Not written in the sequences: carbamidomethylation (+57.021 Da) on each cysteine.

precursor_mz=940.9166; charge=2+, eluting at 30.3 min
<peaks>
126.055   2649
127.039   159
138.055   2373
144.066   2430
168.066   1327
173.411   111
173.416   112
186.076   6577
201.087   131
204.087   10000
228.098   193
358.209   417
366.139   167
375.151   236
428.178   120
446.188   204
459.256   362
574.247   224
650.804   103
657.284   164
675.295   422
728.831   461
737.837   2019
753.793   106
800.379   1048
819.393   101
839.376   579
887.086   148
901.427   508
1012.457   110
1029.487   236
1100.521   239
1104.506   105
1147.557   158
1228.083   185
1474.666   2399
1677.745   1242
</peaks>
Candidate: S[HexNAc]S[HexNAc]AEAQTPEDTPNK (low, 40%)
Fragment annotation: 358.21 = y3, 459.26 = y4, 650.80 = y12^2, 800.38 = y7, 901.43 = y8, 1012.46 = y9-NH3, 1029.49 = y9, 1100.52 = y10

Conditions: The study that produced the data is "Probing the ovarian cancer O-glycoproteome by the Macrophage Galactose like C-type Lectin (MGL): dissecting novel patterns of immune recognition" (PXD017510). Source species: Homo sapiens. The study probes the ovarian cancer O-glycoproteome for Tn-carrying glycopeptides that bind the dendritic cell lectin MGL, using lectin weak affinity chromatography with MGL or VVA on glycoengineered ovarian cancer cells (COSMC knockout SimpleCells) and tumor tissues. These runs are VVA-enriched glycopeptides from total cell lysate or secretome of two ovarian cancer cell lines. Conditions of this sample: strain: OVCAR-3; material: total cell lysate; genotype: COSMC knockout (SimpleCell); medium: RPMI 1640 with 10% fetal calf serum; health: ovarian cancer; extract: VVA lectin weak affinity chromatography Tn-glycopeptide enrichment. Proteolysis was carried out with trypsin. Instrument and fragmentation method: Orbitrap Fusion, HCD.